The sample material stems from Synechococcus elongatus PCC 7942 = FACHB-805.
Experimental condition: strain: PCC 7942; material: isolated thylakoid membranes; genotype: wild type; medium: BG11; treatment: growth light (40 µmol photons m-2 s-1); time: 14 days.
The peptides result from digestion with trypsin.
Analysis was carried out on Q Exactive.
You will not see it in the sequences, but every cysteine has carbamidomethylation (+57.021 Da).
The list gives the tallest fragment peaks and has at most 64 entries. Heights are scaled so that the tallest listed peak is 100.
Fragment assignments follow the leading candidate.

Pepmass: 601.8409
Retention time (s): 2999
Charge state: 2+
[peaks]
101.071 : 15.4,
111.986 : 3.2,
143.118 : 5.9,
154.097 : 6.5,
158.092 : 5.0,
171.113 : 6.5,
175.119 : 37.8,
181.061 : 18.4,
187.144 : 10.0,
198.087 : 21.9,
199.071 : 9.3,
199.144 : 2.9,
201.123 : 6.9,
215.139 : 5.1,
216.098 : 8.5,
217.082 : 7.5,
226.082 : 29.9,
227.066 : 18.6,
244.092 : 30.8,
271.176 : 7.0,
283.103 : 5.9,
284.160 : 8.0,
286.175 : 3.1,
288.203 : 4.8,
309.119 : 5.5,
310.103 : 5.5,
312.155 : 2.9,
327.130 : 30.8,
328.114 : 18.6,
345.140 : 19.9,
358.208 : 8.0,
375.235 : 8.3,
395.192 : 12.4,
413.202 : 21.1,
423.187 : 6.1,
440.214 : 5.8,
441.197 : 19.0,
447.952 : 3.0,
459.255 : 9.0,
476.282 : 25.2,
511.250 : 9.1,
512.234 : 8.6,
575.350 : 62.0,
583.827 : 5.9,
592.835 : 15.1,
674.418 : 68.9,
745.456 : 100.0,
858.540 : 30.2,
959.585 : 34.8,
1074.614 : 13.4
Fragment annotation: y1 +R (175.12) | y2 +L (288.20) | y3 +S (375.24) | y4 +T (476.28) | y5 +V (575.35) | y6 +V (674.42) | y7 +A (745.46) | y8 +L (858.54) | y9 +T (959.59) | y10 +D (1074.61) | b2 +QD (244.09) | b3 +T (345.14) | y1-NH3 (158.09) | y2-NH3 (271.18) | y3-NH3 (358.21) | y4-NH3 (459.26) | b2-H2O (226.08) | b2-NH3 (227.07) | b3-H2O (327.13) | b3-NH3 (328.11) | b4-H2O (440.21) | b4-NH3 (441.20) | b5-H2O (511.25) | b5-NH3 (512.23) | a1 (101.07) | a2 (216.10) | parent-H2O++ (592.84) | int. AV-CO (143.12) | int. AV (171.11) | int. TL-CO (187.14) | int. DT-H2O (199.07) | int. VV (199.14) | int. VT (201.12) | int. TL (215.14) | int. DT (217.08) | int. TLA (286.18)
Shortlist:
1) QDTLAVVTSLR (prob. 99%)
Elemental formula: C51H91N15O18
Theoretical neutral mass: 1201.6667 Da
Backbone bonds with an ion: 10 of 10
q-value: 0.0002
Measured neutral mass: 1201.667 Da
Order not fixed by the main ion series: none